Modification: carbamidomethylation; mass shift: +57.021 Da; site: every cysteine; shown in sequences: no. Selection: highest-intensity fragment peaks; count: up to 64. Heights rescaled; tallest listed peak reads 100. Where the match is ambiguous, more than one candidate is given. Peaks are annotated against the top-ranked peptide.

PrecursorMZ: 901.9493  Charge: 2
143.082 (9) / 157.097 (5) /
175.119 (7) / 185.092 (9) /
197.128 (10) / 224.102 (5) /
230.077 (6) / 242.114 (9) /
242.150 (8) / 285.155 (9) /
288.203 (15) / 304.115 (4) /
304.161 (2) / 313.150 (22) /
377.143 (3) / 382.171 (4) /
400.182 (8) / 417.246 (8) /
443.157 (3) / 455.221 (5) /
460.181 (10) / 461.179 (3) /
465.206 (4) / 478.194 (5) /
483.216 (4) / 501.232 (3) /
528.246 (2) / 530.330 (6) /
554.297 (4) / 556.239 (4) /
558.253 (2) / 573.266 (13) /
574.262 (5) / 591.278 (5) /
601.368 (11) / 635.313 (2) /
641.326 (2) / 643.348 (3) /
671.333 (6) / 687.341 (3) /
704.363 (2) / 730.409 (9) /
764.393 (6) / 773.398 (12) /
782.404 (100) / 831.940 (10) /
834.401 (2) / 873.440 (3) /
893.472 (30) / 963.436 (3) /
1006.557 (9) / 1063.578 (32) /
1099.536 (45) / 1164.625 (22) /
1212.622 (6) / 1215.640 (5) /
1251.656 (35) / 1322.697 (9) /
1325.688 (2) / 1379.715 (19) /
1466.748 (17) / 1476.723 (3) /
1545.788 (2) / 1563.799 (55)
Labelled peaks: 175.119 (y1) | 304.161 (y2) | 873.440 (y8) | 1099.536 (y10) | 1212.622 (y11) | 230.077 (b2) | 377.143 (b3) | 478.194 (b4) | 591.278 (b5) | 704.363 (b6) | 460.181 (b4-H2O) | 573.266 (b5-H2O) | 687.341 (b6-NH3)
Leading candidate: DNFTLIPEGVNGIEER - firm
PTMs: none
Elemental formula: C78H123N21O28
Calculated mass: 1801.8846 Da
Mass error: -0.3 ppm
Share of listed intensity explained: 16%
Cleavages seen: 8 of 15
Organism: Bos taurus

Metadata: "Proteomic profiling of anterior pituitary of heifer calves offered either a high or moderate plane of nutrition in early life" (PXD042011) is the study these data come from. The analysed material came from Bos taurus. Conditions of this sample: material: anterior pituitary; treatment: high plane of nutrition; time: 21 weeks of age. Protease for the digest: trypsin. Instrument: Q Exactive HF, HCD.